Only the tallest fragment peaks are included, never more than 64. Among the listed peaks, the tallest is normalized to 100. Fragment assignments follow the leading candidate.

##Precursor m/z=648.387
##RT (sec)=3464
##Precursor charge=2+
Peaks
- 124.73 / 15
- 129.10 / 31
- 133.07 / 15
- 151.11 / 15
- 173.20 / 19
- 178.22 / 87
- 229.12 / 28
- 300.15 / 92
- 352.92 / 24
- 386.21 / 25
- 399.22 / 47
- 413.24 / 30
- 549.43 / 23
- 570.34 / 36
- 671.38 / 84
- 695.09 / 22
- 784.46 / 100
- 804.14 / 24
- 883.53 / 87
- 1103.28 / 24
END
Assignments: y4 386.21, y6 570.34, y7 671.38, y8 784.46, y9 883.53, b2 229.12, b3 300.15, b4 413.24, DALV internal 399.22
Best hit: LDALVLTALGGPR (99%)
Elemental formula: C58H102N16O17
Stretches of unproven order: L1-D2, A8-L9, G10-R13

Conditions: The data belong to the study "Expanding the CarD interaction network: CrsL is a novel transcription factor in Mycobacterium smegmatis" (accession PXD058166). Species: Mycolicibacterium smegmatis. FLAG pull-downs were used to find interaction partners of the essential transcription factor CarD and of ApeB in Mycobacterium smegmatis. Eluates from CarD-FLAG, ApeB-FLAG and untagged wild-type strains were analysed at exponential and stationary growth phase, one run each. Recorded for this sample: material: cells; genotype: wild type (untagged); time: stationary phase (24 h); medium: Middlebrook 7H9 with 0.2% glycerol and 0.05% Tween 80; extract: anti-FLAG immunoprecipitation eluate. The proteins were cleaved with trypsin. Spectra were recorded on Orbitrap Fusion Lumos using HCD fragmentation.